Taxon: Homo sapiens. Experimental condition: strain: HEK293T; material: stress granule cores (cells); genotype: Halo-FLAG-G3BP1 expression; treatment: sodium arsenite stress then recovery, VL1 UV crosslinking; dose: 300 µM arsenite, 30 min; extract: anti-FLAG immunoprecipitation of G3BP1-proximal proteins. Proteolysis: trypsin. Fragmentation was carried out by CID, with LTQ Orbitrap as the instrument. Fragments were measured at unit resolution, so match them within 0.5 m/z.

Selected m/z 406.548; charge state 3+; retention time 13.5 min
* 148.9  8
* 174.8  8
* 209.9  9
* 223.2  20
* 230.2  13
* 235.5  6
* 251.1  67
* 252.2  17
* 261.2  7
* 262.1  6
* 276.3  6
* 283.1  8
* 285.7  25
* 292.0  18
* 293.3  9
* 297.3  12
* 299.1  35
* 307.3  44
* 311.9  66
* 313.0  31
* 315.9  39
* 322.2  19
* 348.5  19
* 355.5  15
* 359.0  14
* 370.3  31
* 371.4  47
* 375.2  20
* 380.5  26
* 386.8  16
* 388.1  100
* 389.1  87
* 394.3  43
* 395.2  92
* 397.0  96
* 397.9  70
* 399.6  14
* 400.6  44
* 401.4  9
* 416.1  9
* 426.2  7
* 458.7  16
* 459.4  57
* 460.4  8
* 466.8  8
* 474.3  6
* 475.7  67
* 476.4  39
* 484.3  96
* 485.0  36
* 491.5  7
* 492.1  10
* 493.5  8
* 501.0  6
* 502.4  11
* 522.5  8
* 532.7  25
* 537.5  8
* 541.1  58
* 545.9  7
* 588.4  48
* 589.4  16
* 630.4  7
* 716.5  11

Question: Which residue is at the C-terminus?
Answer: The residue is arginine (R).

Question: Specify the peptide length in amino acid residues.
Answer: Peptide length = 9 residues.

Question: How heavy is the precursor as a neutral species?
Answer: 1216.622 Da, calculated as (m/z − 1.00728) × 3.

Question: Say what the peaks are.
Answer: 223.2 is a2 | 230.2 is y3²⁺ | 251.1 is b2 | 315.9 is b5²⁺ | 322.2 is y2 | 359.0 is y5²⁺ | 380.5 is b6²⁺ | 388.1 is b3 | 400.6 is precursor-H2O³⁺ | 416.1 is y6²⁺ | 459.4 is y3 | 460.4 is y3 iso1 | 484.3 is y7²⁺ | 502.4 is b4 | 522.5 is b8²⁺ | 541.1 is y8²⁺ | 588.4 is y4 | 589.4 is y4 iso1 | 630.4 is b5 | 716.5 is y5

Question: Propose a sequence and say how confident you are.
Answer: HLHNKEHFR (very high)